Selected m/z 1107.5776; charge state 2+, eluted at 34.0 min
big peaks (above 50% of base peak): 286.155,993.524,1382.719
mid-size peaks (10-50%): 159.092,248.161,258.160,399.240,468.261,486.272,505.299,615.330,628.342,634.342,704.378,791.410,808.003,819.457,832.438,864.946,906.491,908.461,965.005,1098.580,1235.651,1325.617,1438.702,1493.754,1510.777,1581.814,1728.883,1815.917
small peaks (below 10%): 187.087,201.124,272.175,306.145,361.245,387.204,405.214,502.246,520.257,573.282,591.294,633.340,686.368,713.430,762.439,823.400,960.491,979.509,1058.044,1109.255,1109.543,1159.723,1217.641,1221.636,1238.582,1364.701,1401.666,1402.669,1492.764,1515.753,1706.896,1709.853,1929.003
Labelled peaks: 248.161 -> y2 | 361.245 -> y3 | 505.299 -> y5 | 634.342 -> y6 | 762.439 -> y7 | 819.457 -> y8 | 906.491 -> y9 | 993.524 -> y10 | 1235.651 -> y12 | 1382.719 -> y13 | 1510.777 -> y14 | 1581.814 -> y15 | 791.410 -> y15²⁺ | 1728.883 -> y16 | 864.946 -> y16²⁺ | 1815.917 -> y17 | 908.461 -> y17²⁺ | 1929.003 -> y18 | 965.005 -> y18²⁺ | 1058.044 -> y19²⁺ | 286.155 -> b2 | 399.240 -> b3 | 486.272 -> b4 | 633.340 -> b5 | 704.378 -> b6 | 832.438 -> b7 | 979.509 -> b8 | 1221.636 -> b10 | 1709.853 -> b15 | 1217.641 -> y12-H2O | 1364.701 -> y13-H2O | 1492.764 -> y14-H2O | 1493.754 -> y14-NH3 | 468.261 -> b4-H2O | 615.330 -> b5-H2O | 686.368 -> b6-H2O | 258.160 -> a2 | 1098.580 -> parent-H2O²⁺ | 201.124 -> internal IS | 306.145 -> internal SFA | 387.204 -> internal WIS | 159.092 -> Imm-W
Best match: VWISFAQFELSSGKEGSLTK
Confidence in the match: almost certain, 99%
Modifications: none; Error: +1.7 ppm; Intensity explained: 82%; Backbone bonds with an ion: 16 of 19; Protein's organism: Homo sapiens; Observed mass: 2213.141 Da; Residues whose order the peaks leave open: E9-L10, G16-S17, T19-K20

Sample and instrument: Sample species: Homo sapiens. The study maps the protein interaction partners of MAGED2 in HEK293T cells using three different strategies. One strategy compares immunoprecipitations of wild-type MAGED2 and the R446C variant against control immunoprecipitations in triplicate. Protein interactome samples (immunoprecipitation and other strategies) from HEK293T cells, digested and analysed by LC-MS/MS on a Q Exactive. Experimental condition: strain: HEK293T; material: cells; treatment: control immunoprecipitation. Digest: trypsin. MS/MS fragmentation: HCD.